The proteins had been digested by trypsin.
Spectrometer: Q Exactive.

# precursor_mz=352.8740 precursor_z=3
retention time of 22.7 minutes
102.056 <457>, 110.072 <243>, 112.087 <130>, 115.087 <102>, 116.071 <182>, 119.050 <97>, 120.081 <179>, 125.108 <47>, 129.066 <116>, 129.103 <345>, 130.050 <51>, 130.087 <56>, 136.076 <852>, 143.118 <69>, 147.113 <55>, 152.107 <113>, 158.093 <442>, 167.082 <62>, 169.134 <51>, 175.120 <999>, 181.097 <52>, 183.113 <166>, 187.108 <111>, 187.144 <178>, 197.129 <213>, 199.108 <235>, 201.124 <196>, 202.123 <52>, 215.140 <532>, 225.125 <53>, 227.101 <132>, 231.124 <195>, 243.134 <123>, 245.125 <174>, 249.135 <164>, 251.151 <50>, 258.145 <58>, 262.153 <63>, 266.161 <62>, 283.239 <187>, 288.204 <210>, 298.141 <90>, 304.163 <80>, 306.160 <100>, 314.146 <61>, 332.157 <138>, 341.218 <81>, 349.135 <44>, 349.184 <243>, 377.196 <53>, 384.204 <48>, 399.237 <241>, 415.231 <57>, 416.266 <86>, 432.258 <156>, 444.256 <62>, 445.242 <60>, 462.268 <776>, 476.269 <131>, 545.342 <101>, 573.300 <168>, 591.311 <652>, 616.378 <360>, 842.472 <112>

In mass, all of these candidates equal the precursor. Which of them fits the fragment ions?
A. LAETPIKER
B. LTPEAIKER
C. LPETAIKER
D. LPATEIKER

Which one? B, LTPEAIKER.

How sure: 0.99
Fragment ions: 102.056 E immonium | 112.087 R-NH3 immonium | 158.093 y1-NH3 | 175.120 y1 | 187.144 a2 | 197.129 b2-H2O | 215.140 b2 | 298.141 internal PEA | 304.163 y2 | 415.231 y3-NH3 | 432.258 y3 | 545.342 y4 | 616.378 y5 | 842.472 y7